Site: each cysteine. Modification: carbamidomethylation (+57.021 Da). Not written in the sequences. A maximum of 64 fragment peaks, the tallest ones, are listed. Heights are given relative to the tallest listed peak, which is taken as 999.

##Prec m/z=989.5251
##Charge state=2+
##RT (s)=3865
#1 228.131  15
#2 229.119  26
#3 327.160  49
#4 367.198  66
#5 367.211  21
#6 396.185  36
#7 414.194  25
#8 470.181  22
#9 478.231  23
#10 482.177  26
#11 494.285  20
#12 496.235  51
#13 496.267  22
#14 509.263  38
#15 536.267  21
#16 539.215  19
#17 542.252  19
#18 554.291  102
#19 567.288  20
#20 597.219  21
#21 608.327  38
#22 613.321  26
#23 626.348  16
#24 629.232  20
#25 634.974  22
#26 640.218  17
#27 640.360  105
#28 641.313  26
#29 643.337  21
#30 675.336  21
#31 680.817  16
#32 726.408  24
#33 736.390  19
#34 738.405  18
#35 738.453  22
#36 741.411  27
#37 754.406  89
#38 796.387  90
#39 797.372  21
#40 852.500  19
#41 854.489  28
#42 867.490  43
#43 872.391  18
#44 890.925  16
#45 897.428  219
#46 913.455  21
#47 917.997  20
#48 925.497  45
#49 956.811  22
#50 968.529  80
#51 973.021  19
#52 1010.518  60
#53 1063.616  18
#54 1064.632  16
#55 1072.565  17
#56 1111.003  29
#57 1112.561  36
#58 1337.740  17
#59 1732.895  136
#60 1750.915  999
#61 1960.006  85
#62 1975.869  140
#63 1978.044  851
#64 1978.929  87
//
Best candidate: GAVPTQSILTITSNVEYGK
Probability: 0.99
PTMs: none
Elemental formula: C87H144N22O30
Bonds covered: 11 of 18
Stretches of unproven order: G1-A2, P4-Q6, S13-V15, Y17-K19
Fragment ions:
- y3+, 367.198
- y4+, 496.235
- y7+, 796.387
- y8+, 897.428
- y9+, 1010.518
- y12+, 1337.740
- y16+, 1750.915
- y17++, 925.497
- b3+, 228.131
- b6+, 554.291
- b7+, 641.313
- b8+, 754.406
- b9+, 867.490
- b10+, 968.529
- y4-H2O+, 478.231
- y16-H2O+, 1732.895
- b8-H2O+, 736.390
- b11-H2O+, 1063.616
- a8+, 726.408
- parent+, 1978.044
- int VE, 229.119
- int PTQS, 414.194
- int PTQSIL, 640.360

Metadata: Protease: trypsin.